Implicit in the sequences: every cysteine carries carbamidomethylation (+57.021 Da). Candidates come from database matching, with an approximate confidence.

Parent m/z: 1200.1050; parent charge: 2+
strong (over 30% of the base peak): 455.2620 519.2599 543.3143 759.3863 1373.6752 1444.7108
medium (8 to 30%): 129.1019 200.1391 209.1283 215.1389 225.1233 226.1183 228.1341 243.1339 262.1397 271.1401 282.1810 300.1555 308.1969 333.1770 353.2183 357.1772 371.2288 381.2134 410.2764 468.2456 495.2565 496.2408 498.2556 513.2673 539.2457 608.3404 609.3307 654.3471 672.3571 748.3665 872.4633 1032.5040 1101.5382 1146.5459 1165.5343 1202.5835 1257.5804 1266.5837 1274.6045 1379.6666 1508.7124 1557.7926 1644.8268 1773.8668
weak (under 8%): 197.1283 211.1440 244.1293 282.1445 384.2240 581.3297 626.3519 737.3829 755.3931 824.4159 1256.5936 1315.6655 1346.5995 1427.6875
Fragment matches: y(2) +KD = 262.1397, y(3) +A = 333.1770, y(5) +PL = 543.3143, y(6) +E = 672.3571, y(7) +S = 759.3863, y(9) +CI = 1032.5040, y(10) +N = 1146.5459, y(11) +Q = 1274.6045, y(12) +V = 1373.6752, y(13) +A = 1444.7108, y(14) +L = 1557.7926, y(15) +S = 1644.8268, y(16) +E = 1773.8668, b(2) +EI = 243.1339, b(3) +G = 300.1555, b(5) +VN = 513.2673, b(6) +L = 626.3519, b(7) +E = 755.3931, y(2)-H2O = 244.1293, y(6)-H2O = 654.3471, y(11)-H2O = 1256.5936, y(11)-NH3 = 1257.5804, y(13)-NH3 = 1427.6875, b(2)-H2O = 225.1233, b(3)-H2O = 282.1445, b(4)-H2O = 381.2134, b(5)-H2O = 495.2565, b(5)-NH3 = 496.2408, b(6)-H2O = 608.3404, b(6)-NH3 = 609.3307, b(7)-H2O = 737.3829, b(8)-H2O = 824.4159, a(2) = 215.1389, internal-AK = 200.1391, internal-PL = 211.1440, internal-NL = 228.1341, internal-GVN = 271.1401, internal-PLA = 282.1810, internal-NLE = 357.1772, internal-SLAV = 371.2288, internal-IGVN = 384.2240, internal-PLAK = 410.2764
Possible peptides:
- EIGVNLESLAVQNCISEPLAKD (prob. 0.99)
Chemical formula: C102H171N27O37S
Theoretical neutral mass: 2398.2050 Da
Precursor mass error: -4.0 ppm
Backbone bonds with an ion: 16 of 21
Specificity: one end was not made by the enzyme
Order not shown by the fragments: E1-I2, V4-N5, C14-I15, P18-L19, K21-D22

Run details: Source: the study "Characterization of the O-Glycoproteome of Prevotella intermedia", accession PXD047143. Biological source: Prevotella intermedia ATCC 25611 = DSM 20706. The sample: strain: ATCC 25611. Protein cleavage by trypsin. Run on Orbitrap Fusion Lumos.